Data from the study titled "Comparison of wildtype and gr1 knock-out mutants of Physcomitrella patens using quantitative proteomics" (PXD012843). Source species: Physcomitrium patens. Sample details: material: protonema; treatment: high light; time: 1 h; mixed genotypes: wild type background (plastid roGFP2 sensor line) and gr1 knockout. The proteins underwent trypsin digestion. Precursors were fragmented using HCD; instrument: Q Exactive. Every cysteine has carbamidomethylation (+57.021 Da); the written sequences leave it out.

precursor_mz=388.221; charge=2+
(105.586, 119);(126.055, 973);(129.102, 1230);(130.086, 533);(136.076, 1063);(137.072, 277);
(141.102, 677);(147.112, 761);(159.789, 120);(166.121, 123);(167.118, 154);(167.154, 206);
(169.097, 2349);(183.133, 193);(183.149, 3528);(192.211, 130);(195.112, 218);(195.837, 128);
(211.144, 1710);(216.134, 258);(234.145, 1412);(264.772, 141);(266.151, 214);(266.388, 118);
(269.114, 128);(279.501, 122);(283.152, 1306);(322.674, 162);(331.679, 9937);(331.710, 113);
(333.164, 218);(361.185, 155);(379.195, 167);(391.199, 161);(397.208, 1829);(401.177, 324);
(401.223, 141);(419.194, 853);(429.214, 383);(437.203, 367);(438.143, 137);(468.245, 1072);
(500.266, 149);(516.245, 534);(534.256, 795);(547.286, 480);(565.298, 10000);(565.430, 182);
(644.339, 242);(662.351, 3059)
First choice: IPPAYSK (99%)
PTMs: none | Matched intensity: 89% | Cleavages seen: 6 of 6 | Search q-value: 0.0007 | Protein: Ribulose bisphosphate carboxylase large chain (rbcL, P34915) | Residues: 140-146 | Species: Physcomitrium patens | Measured neutral mass: 774.427 Da
Explained peaks:
  565.298 y(5)
  331.679 y(6) 2+
  183.149 a(2)
  662.351 y(6)
  169.097 int. PA
  397.208 y(3)
  211.144 b(2)
  234.145 y(2)
  283.152 y(5) 2+
  129.102 y(1)-H2O
  468.245 y(4)
  136.076 Imm-Y
  419.194 int. PAYS
  147.112 y(1)
  141.102 int. PA-CO
  516.245 int. PPAYS
  130.086 y(1)-NH3
  547.286 y(5)-H2O
  429.214 int. PPAY
  216.134 y(2)-H2O
  644.339 y(6)-H2O
  195.112 int. PP
  266.151 int. PPA
  379.195 y(3)-H2O
  322.674 y(6)-H2O 2+
  167.118 int. PP-CO